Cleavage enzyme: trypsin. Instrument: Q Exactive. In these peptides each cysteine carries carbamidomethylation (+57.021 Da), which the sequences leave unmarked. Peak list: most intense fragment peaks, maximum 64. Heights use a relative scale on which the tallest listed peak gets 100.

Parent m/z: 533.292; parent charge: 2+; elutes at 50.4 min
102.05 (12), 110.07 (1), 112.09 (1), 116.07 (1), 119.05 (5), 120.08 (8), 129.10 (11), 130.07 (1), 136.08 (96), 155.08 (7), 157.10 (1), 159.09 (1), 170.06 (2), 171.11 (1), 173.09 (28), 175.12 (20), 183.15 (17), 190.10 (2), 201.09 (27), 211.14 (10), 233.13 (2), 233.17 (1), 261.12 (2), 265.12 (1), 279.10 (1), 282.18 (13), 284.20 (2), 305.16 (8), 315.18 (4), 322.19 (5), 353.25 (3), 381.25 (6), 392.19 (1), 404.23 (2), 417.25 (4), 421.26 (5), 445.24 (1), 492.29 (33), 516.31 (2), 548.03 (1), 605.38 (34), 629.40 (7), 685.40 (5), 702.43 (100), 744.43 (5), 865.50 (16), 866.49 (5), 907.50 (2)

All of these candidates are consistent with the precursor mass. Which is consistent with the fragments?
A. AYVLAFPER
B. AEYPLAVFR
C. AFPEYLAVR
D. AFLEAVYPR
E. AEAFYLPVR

The answer is B, AEYPLAVFR.

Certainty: confident
Annotation: y1 = 175.12; y2 = 322.19; y3 = 421.26; y4 = 492.29; y5 = 605.38; y6 = 702.43; y7 = 865.50; b2 = 201.09; y2-NH3 = 305.16; y3-NH3 = 404.23; y6-NH3 = 685.40; a2 = 173.09; internal AV = 171.11; internal PL-CO = 183.15; internal PL = 211.14; internal YP-CO = 233.13; internal YP = 261.12; internal PLA = 282.18; internal LAV = 284.20; internal PLAV = 381.25; internal YPLA = 445.24; immonium E = 102.05; immonium R-NH3 = 112.09; immonium F = 120.08; immonium Y = 136.08
Probable second peptide in the scan: GVYDLVLER/2 at m/z 532.29, with b2 = 157.10; y3 = 417.25; y4 = 516.31; y5 = 629.40; y6 = 744.43